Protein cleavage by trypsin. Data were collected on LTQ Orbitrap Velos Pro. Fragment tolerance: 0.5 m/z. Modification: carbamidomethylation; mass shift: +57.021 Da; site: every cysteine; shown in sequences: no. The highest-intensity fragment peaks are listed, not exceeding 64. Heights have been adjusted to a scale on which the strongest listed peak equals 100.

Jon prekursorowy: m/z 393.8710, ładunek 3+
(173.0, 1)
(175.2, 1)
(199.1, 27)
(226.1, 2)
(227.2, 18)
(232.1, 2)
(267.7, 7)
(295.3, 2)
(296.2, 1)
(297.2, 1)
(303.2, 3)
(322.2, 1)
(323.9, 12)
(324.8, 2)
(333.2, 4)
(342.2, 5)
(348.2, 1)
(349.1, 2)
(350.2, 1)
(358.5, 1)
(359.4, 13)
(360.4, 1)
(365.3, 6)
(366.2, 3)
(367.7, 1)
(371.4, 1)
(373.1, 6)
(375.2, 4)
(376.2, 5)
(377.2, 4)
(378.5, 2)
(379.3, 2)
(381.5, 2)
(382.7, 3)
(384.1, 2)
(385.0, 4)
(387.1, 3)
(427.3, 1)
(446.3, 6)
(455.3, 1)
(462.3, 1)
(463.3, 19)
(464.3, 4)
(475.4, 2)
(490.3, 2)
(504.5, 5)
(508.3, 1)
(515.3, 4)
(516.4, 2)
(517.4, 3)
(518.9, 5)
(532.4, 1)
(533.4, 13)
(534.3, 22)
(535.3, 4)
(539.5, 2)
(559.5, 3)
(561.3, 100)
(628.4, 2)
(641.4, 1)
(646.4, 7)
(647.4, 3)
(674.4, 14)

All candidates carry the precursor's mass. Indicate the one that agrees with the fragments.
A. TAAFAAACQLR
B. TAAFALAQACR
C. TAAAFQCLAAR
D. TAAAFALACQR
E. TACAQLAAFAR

It is D, TAAAFALACQR.

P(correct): 99%
Matched peaks: 303.2 = y2; 463.3 = y3; 534.3 = y4; 504.5 = y9^2; 533.4 = b6; 646.4 = b7; 323.9 = b7^2; 359.4 = b8^2; 227.2 = b3-NH3; 464.3 = y3 isotope; 535.3 = y4 isotope